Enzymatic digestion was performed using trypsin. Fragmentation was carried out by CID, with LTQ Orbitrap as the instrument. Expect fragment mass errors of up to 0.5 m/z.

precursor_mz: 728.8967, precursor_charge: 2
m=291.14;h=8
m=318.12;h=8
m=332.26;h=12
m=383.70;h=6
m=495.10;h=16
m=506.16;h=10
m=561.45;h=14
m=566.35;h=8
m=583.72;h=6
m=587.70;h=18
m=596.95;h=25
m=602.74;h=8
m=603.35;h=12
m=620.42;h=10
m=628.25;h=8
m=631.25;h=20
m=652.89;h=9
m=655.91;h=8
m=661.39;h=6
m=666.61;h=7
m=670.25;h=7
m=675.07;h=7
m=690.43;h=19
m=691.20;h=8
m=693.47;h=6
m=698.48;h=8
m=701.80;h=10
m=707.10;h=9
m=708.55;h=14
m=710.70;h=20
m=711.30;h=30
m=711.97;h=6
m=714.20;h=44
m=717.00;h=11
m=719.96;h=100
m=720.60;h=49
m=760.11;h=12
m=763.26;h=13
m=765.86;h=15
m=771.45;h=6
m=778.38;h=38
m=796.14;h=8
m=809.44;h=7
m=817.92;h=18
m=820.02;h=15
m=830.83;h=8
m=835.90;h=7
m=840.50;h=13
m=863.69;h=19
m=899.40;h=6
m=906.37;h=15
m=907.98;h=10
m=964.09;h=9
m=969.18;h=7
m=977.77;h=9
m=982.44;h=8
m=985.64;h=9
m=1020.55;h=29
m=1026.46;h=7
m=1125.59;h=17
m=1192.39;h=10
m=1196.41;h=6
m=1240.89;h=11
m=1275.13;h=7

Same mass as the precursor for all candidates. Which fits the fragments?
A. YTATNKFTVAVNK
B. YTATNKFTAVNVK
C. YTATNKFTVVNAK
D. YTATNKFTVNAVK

C - YTATNKFTVVNAK. b and y ions with a match: 10 for A, 8 for B, 12 for C and 9 for D.

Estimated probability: 99%
Annotated peaks:
- 318.12: b3-H2O
- 332.26: y3
- 561.45: y10²⁺
- 596.95: y11²⁺
- 620.42: b11²⁺
- 631.25: y6
- 655.91: b12²⁺
- 661.39: b6-H2O
- 719.96: p-H2O²⁺
- 778.38: y7
- 809.44: b7-NH3
- 899.40: a8
- 906.37: y8
- 1020.55: y9
- 1026.46: b9
- 1125.59: b10
- 1192.39: y11